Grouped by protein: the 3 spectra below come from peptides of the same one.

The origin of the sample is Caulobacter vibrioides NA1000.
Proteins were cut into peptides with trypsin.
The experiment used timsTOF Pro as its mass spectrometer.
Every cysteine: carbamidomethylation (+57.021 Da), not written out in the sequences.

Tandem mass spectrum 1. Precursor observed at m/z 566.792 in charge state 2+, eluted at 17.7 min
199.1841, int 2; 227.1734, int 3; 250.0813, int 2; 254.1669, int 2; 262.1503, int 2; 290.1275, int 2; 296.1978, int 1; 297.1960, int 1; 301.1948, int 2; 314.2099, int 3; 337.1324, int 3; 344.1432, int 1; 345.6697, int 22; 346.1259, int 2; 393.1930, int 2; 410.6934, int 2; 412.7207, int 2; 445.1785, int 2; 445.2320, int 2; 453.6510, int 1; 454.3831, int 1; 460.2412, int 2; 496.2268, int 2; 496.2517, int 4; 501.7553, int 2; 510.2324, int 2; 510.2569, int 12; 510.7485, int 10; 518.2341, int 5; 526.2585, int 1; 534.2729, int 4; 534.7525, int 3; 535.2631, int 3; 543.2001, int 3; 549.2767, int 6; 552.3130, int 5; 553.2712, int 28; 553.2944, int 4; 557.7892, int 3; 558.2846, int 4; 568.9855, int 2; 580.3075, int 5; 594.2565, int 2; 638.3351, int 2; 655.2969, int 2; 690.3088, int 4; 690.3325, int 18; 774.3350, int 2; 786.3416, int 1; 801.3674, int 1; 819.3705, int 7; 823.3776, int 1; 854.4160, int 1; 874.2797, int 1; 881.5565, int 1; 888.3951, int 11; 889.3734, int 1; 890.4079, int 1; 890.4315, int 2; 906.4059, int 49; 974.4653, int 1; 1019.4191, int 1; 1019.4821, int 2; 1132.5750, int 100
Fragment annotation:
- 262.1503: y2
- 496.2517: y4
- 553.2712: y5
- 690.3325: y6
- 345.6697: y6^2+
- 819.3705: y7
- 906.4059: y8
- 1019.4821: y9
- 227.1734: b2
- 314.2099: b3
- 580.3075: b5
- 535.2631: y5-H2O
- 801.3674: y7-H2O
- 888.3951: y8-H2O
- 889.3734: y8-NH3
- 296.1978: b3-H2O
- 199.1841: a2
- 552.3130: a5
- 557.7892: prec-H2O^2+
- 558.2846: prec-NH3^2+
- 1132.5750: prec
Ranking:
  LLSEHGSFSR (confidence 99%)

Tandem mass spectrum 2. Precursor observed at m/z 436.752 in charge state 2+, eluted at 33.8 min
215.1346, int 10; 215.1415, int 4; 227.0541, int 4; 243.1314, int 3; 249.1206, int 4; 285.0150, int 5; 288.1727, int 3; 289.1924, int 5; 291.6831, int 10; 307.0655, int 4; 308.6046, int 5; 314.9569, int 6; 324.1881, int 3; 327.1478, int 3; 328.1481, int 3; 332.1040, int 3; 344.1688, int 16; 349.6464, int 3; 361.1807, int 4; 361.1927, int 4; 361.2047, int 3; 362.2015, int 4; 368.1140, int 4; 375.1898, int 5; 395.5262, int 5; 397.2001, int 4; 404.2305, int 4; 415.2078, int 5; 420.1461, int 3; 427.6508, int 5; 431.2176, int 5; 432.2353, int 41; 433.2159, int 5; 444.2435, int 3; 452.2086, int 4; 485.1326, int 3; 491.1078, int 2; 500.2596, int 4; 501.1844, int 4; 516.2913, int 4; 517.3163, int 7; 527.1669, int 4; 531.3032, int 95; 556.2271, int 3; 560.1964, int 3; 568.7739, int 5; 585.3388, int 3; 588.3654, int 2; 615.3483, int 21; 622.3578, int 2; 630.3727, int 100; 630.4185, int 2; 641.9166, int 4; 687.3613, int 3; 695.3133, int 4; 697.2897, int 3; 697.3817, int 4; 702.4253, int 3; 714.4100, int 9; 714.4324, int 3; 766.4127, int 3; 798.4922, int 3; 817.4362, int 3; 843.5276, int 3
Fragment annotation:
- 361.1927: y2
- 432.2353: y3
- 531.3032: y4
- 630.3727: y5
- 243.1314: b2
- 344.1688: y2-NH3
- 415.2078: y3-NH3
- 324.1881: b3-H2O
- 215.1415: a2
Ranking:
  EIVVAWR (confidence 95%)

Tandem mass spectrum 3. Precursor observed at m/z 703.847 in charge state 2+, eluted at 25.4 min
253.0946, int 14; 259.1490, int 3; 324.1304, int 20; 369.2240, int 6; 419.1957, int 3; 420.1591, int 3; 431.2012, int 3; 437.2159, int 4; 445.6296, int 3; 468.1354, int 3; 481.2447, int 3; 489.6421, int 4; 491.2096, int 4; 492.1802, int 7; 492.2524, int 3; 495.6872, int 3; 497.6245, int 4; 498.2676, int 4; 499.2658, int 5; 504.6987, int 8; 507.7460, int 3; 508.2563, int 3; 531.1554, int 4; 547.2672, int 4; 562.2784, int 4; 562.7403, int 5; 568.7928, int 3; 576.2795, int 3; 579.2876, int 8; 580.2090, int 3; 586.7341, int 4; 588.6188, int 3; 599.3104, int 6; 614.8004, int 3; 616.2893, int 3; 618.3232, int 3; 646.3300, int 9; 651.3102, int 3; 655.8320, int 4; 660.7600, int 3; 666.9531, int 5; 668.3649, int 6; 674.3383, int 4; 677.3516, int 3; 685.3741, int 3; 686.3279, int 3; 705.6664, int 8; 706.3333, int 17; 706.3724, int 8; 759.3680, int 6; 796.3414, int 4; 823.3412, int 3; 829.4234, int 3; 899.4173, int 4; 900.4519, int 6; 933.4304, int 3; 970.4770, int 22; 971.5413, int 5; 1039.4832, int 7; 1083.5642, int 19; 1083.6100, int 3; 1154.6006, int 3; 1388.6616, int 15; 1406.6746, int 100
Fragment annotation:
- 369.2240: y3
- 498.2676: y4
- 668.3649: y6
- 970.4770: y9
- 1083.5642: y10
- 1154.6006: y11
- 646.3300: y12^2+
- 253.0946: b2
- 324.1304: b3
- 437.2159: b4
- 508.2563: b5
- 579.2876: b6
- 796.3414: b8
- 481.2447: y4-NH3
- 568.7928: y11-H2O^2+
Ranking:
  DHALAACGLEPPR (confidence 99%)

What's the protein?
LysR-family transcriptional regulator (CCNA_03811, A0A0H3CCL0).

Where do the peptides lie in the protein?
LLSEHGSFSR (14-23), DHALAACGLEPPR (205-217), EIVVAWR (274-280).

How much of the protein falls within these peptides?
The peptides cover 30 of the 300 residues, i.e. 10%.